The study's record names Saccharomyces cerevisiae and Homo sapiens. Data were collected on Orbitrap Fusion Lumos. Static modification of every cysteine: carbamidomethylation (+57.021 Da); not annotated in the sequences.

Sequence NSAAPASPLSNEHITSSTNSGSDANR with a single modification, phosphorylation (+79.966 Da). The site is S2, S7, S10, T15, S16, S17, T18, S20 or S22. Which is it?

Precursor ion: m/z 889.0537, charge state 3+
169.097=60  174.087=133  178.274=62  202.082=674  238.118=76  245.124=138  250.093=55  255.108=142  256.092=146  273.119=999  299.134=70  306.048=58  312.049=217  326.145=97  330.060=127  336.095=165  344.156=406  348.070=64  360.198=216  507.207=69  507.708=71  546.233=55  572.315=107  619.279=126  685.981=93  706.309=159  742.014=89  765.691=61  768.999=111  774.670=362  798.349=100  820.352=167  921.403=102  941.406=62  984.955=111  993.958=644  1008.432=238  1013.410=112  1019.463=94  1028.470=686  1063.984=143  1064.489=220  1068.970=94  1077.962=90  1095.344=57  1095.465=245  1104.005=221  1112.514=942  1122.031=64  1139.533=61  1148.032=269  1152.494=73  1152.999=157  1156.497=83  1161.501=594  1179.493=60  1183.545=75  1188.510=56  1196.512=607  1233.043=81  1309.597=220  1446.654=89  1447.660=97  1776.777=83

The signal assigned to y(19)++ at 993.958 and y(17) at 1776.777 is compatible with S7 and not with S10. Fits S7, not S2: b(2) at 202.082, b(4) at 344.156 and y(22)++ at 1161.501. A fit to y(19)++ at 993.958, y(12) at 1196.512 and y(13) at 1309.597 is obtained with S7 and not with T15. The modification is placed on S7, which gives NSAAPAS[+79.9663]PLSNEHITSSTNSGSDANR.

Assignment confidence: 95%
Annotated peaks:
169.10 internal-AP
174.09 a(2)
202.08 b(2)
238.12 y(4)++
245.12 a(3)
255.11 b(3)-H2O
256.09 b(3)-NH3
273.12 b(3)
326.15 b(4)-H2O
336.10 internal-PAS[+79.9663]
344.16 b(4)
360.20 y(3)
546.23 internal-PAS[+79.9663]PL
619.28 y(6)
706.31 y(7)
798.35 y(23)+++
820.35 y(8)
921.40 y(9)
984.96 y(19)-H2O++
993.96 y(19)++
1008.43 y(10)
1028.47 y(20)-H3PO4++
1063.98 y(21)-H3PO4++
1064.49 y(21)-H3PO4++ isotope
1095.47 y(11)
1112.51 y(22)-H3PO4++
1148.03 y(23)-H3PO4++
1152.49 y(22)-H2O++
1153.00 y(22)-H2O++ isotope
1161.50 y(22)++
1179.49 y(12)-NH3
1183.55 y(24)-H3PO4++
1188.51 y(23)-NH3++
1196.51 y(12)
1309.60 y(13)
1446.65 y(14)
1447.66 y(14) isotope
1776.78 y(17)